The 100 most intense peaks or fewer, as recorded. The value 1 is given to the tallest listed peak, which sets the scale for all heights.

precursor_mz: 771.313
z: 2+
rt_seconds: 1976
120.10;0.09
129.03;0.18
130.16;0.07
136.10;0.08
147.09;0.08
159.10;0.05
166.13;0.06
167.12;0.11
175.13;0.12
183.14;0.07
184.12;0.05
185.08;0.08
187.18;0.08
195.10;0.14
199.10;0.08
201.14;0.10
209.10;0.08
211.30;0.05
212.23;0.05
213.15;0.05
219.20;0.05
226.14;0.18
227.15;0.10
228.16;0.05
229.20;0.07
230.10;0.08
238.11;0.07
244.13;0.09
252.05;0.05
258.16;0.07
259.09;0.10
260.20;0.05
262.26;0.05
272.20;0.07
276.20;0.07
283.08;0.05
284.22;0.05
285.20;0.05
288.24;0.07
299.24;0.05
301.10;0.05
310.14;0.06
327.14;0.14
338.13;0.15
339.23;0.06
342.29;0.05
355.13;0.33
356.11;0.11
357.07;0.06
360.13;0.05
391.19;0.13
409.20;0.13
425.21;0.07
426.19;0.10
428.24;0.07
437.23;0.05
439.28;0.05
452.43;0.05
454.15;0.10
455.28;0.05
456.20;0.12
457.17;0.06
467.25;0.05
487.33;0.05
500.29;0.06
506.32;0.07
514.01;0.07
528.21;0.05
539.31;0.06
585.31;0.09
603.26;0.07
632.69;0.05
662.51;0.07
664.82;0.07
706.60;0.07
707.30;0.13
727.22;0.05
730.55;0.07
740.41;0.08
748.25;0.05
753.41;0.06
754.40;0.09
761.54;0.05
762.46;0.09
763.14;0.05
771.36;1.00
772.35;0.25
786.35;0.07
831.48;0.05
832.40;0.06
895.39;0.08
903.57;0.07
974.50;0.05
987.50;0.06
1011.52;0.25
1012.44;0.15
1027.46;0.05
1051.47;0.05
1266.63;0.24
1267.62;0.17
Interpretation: [Gln->pyro-Glu]-QNEVENLEM[Oxidation]HNEG (90%)
Formula: C61H92N18O27S
Matched intensity: 18%
Backbone bonds with an ion: 5 of 12
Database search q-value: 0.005
Residues whose order the peaks leave open: Q1-N2, E5-E8, H10-G13
Annotated peaks: 355.13 [b3], 226.14 [b2], 338.13 [b3-NH3], 327.14 [a3], 456.20 [y4], 356.11 [b3 isotope], 454.15 [b4], 426.19 [a4], 762.46 [p-H2O++], 585.31 [y5-H2O or y10-H2O++], 209.10 [b2-NH3], 603.26 [y5], 437.23 [b4-NH3], 301.10 [y3-H2O]

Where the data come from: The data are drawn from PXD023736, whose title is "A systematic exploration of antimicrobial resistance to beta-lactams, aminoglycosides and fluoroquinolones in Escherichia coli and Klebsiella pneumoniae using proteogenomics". The analysed material came from Escherichia coli. The sample: material: cell pellet; medium: Mueller-Hinton II broth; time: overnight culture. Protease used: trypsin. The instrument in this experiment was Orbitrap Fusion Lumos; ions were fragmented by HCD. Fragment tolerance: 0.5 m/z.